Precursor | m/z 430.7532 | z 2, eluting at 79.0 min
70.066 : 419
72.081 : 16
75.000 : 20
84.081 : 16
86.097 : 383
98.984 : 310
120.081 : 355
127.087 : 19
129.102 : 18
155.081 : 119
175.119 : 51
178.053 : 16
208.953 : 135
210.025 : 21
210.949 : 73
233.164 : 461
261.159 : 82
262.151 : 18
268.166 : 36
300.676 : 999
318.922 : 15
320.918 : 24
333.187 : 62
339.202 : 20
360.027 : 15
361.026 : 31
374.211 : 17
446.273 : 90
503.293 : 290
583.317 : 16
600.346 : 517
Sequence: LFPGLASR (very high)
Modifications: none
Chemical formula: C40H65N11O10
Monoisotopic mass: 859.4916 Da
Precursor mass error: +0.3 ppm
From protein: Heme oxygenase PigA (pigA, G3XCZ8)
Residues: 71-78
Protein's organism: Pseudomonas aeruginosa
Observed mass: 859.492 Da
Fragment ions:
- 70.066: imm(P)
- 86.097: imm(L/I)
- 120.081: imm(F)
- 127.087: internal PG-CO
- 155.081: internal PG
- 175.119: y1
- 233.164: a2
- 261.159: b2
- 262.151: y2
- 268.166: internal PGL
- 300.676: y6²⁺
- 333.187: y3
- 339.202: internal PGLA
- 374.211: y7²⁺
- 446.273: y4
- 503.293: y5
- 583.317: y6-NH3
- 600.346: y6

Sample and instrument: Organism(s): Pseudomonas aeruginosa PAO1. Peptides were generated by digestion with trypsin. Spectra were acquired on Q Exactive.